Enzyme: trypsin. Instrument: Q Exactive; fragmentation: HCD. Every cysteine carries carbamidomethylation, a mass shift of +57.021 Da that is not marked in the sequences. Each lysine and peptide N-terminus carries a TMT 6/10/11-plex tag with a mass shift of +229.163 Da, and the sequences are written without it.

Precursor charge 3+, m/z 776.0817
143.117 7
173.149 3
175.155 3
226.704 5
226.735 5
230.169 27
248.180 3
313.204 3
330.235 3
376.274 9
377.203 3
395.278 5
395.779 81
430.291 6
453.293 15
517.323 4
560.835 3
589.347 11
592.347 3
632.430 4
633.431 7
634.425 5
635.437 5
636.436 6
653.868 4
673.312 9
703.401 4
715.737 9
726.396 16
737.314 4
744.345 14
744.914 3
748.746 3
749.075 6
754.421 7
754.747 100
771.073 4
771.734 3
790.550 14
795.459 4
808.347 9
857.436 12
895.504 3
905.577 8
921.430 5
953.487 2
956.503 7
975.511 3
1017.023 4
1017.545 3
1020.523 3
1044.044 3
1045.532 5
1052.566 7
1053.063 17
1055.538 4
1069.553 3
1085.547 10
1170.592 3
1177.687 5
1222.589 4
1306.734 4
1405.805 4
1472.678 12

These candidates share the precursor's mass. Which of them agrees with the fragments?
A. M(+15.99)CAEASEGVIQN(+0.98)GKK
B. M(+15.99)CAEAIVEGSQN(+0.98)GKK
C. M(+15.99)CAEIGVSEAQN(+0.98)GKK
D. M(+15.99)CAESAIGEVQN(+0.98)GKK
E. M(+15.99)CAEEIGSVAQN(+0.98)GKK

Candidate B. The counts of b and y ions that match are 12 for A, 20 for B, 12 for C, 11 for D and 12 for E.

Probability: 0.99
Fragment annotation: whole tag 230.169 | y1 376.274 | b1 377.203 | y3²⁺ 395.779 | y4²⁺ 453.293 | y5²⁺ 517.323 | y6²⁺ 560.835 | y7²⁺ 589.347 | y8²⁺ 653.868 | b4-CH4SO 673.312 | y9²⁺ 703.401 | b4 737.314 | b5-CH4SO 744.345 | precursor-CH4SO³⁺ 754.747 | y3 790.550 | y11²⁺ 795.459 | b5 808.347 | b6-CH4SO 857.436 | y13²⁺ 895.504 | y4 905.577 | b6 921.430 | b7-CH4SO 956.503 | y14²⁺ 975.511 | b8-CH4SO 1085.547 | y7 1177.687 | y8 1306.734 | y9 1405.805 | b12-CH4SO 1472.678